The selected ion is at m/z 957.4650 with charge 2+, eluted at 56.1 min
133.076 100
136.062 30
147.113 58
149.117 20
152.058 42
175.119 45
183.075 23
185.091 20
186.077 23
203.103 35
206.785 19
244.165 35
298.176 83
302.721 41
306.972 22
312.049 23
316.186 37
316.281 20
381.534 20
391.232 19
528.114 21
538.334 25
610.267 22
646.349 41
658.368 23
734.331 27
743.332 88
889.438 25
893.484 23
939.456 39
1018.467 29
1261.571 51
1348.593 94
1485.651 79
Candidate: TTLIHSNEEGADETIQR
Confidence: near certain
Not ruled out: n/a
Modified residues: none
Calculated mass: 1912.9126 Da
Explained intensity: 50%
Observed mass: 1912.915 Da
Order not shown by the fragments: N7-E8, G10-D12, E13-Q16
Fragment ions: y1 at 175.119 | y5 at 646.349 | y8 at 889.438 | y9 at 1018.467 | y11 at 1261.571 | y12 at 1348.593 | y13 at 1485.651 | y13 2+ at 743.332 | b2 at 203.103 | b3 at 316.186 | y13-H2O 2+ at 734.331 | b2-H2O at 185.091 | b3-H2O at 298.176

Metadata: Organisms in this study: Caenorhabditis elegans and Homo sapiens. The protease here was trypsin. Instrument and fragmentation method: Q Exactive HF, HCD.